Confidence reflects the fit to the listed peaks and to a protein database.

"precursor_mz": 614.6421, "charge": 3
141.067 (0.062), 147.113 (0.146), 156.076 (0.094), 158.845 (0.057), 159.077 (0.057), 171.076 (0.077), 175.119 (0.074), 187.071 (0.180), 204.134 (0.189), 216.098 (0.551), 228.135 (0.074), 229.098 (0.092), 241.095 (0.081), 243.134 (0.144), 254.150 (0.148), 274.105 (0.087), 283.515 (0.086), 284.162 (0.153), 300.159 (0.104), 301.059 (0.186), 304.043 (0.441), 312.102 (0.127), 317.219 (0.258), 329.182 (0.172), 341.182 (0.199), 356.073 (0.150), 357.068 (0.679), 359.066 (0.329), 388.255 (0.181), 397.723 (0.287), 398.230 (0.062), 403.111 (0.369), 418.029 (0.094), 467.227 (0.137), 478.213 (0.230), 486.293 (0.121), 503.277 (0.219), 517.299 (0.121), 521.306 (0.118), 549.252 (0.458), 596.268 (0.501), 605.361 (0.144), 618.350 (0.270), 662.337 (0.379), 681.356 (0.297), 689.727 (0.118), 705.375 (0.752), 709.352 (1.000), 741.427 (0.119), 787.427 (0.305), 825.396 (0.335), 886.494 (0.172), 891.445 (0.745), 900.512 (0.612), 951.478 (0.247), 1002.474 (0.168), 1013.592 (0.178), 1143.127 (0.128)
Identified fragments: 147.113 [y1 +K]; 204.134 [y2 +G]; 317.219 [y3 +L]; 388.255 [y4 +A]; 517.299 [y5 +E]; 618.350 [y6 +T]; 705.375 [y7 +S]; 891.445 [y9 +GE]; 467.227 [b4]; 596.268 [b5 +E]; 709.352 [b6 +L]; 951.478 [b8 +IE]; 1002.474 [y10-H2O]; 681.356 [a6]; 274.105 [internal GES]; 300.159 [internal IEG]
Peptide candidates:
1. ITDHELIEGESTEALGK (99%)
Mods: none
Calculated mass: 1840.9054 Da
Cleavages seen: 11 of 16

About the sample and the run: This one is from Arabidopsis thaliana. Digestion of the proteins employed trypsin.